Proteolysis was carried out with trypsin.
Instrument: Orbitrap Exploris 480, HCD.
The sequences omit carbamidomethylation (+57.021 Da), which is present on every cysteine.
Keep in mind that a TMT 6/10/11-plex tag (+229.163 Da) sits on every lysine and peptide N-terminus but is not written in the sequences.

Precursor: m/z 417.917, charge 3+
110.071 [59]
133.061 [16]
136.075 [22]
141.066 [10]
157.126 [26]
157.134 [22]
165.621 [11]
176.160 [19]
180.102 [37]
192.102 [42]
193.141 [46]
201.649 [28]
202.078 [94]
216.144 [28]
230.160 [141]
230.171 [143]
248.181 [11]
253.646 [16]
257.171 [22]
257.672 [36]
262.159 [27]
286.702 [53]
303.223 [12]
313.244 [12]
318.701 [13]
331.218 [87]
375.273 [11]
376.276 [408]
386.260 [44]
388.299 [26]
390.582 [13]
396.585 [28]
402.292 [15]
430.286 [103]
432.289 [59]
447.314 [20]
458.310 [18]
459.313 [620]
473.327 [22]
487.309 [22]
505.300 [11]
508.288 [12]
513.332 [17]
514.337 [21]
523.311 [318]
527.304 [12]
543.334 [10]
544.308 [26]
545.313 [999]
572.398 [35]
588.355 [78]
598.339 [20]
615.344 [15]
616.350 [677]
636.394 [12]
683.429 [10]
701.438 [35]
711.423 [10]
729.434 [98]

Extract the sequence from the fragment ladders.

With m/z 417.917 and charge 3+, the precursor has a neutral mass of 1250.729 Da.

y-ion ladder, read starting at the C-terminus, from H2O plus a proton (19.018):
y1 376.276: +357.258 = K(+229.16)
y2 523.311: +147.035 = M(+15.99)
y3 636.394: +113.083 = L/I
Gap between the last y ion and the whole peptide (MH+): 615.34 = an unresolved gap

b series, N-terminal end first, starting from the mass of a proton (1.007):
b1 331.218: +330.211 = T with the terminal +229.16
b2 430.286: +99.068 = V
b3 545.313: +115.027 = D
b4 616.350: +71.037 = A
b5 729.434: +113.084 = L/I
MH+ less water exceeds the last b ion by 504.29, corresponding to a gap (could be K(+229.16) + M(+15.99), in either order)

The spectrum matches TVDALM(+15.99)K, whose calculated mass is 1250.731 Da. Telling L from I takes more than these masses.

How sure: near certain, 98%
Peak assignments:
- 376.276: y1 +K
- 523.311: y2 +M(+15.99)
- 262.159: y2²⁺
- 636.394: y3 +L
- 318.701: y3²⁺
- 331.218: b1 +T
- 430.286: b2 +V
- 545.313: b3 +D
- 616.350: b4 +A
- 729.434: b5 +L
- 459.313: y2-CH4SO
- 505.300: y2-H2O
- 230.160: y2-CH4SO²⁺
- 253.646: y2-NH3²⁺
- 572.398: y3-CH4SO
- 286.702: y3-CH4SO²⁺
- 527.304: b3-H2O
- 598.339: b4-H2O
- 711.423: b5-H2O
- 303.223: a1
- 402.292: a2
- 588.355: a4
- 701.438: a5
- 396.585: parent-CH4SO³⁺
- 230.171: tag ion